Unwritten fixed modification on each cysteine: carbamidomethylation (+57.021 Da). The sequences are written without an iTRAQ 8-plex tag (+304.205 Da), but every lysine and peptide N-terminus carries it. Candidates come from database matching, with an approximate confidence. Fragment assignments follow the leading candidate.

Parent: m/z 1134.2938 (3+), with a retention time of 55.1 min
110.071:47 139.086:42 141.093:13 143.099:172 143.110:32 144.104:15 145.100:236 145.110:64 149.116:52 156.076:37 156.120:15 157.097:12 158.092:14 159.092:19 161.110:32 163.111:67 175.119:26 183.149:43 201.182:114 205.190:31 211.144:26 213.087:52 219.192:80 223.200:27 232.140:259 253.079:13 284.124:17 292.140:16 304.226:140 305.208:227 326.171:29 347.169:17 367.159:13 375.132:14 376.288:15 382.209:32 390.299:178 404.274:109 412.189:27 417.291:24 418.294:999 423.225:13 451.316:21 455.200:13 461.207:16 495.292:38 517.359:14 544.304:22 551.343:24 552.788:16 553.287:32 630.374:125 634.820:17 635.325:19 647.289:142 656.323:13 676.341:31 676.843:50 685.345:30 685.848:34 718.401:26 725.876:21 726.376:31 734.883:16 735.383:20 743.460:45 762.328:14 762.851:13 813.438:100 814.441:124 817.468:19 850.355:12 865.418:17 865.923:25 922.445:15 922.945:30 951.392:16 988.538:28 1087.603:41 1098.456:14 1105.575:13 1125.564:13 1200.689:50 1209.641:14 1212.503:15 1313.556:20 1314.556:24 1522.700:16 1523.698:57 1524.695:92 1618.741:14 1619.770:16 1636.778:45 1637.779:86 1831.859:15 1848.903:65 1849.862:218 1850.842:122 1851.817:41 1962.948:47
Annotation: 1200.69: b9, 1087.60: b8, 988.54: b7, 718.40: b4, 451.32: y1, 817.47: b5, 1209.64: y7
Peptide call: ANLDVGNVIPIGNLPEGTIICNLEEK (confidence 90%)
PTMs: only the fixed ones
Monoisotopic mass: 3399.8533 Da
Mass error: +1.8 ppm
Matched intensity: 3%
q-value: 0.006
Neutral mass: 3399.860 Da
Apparently also in the isolation window: LPDLPITNFTSDWNDGR [z=2] - 175.12: y1, 232.14: y2, 347.17: y3, 461.21: y4, 630.37: b3, 647.29: y5, 743.46: b4

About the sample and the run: Species: Penaeus vannamei. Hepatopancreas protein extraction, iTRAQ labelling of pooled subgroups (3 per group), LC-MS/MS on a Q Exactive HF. Recorded for this sample: material: hepatopancreas; treatment: white spot syndrome virus infection; time: 12 h post infection. The digest was prepared with trypsin. The data come from Q Exactive HF.